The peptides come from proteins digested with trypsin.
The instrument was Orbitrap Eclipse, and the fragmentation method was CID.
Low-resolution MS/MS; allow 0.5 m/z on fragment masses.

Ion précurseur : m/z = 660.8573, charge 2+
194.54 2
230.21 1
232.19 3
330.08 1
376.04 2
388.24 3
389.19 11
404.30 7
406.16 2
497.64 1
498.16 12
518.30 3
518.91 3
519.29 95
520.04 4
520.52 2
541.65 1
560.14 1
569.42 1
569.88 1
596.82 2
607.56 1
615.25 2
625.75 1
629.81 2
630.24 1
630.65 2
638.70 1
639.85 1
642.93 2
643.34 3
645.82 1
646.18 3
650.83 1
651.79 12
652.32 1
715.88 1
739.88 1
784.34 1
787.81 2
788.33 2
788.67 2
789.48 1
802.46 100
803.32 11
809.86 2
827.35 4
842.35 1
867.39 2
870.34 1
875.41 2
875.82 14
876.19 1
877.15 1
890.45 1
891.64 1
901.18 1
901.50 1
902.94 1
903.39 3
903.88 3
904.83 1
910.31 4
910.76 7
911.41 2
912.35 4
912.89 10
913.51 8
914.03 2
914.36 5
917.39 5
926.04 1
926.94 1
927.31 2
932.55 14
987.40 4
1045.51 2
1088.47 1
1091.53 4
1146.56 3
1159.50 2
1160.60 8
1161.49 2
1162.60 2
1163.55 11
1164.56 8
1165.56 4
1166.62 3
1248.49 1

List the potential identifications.
[TMTpro]-VDPSGGDLTR
Chance of being right: 0.95

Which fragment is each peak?
y3 = 389.19; b1 = 404.30; b2 = 519.29; precursor-18^2 = 651.79; y8 = 802.46; y8 iso1 = 803.32; y9 = 917.39; b7 = 932.55; b8 = 1045.51; b9 = 1146.56

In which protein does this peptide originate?
Cell shape-determining protein MreC (KY5_2724c, A0A291Q7Z6), residues 242 to 251.

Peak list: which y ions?
y3, y8 and y9.

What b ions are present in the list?
b1, b2, b7, b8 and b9.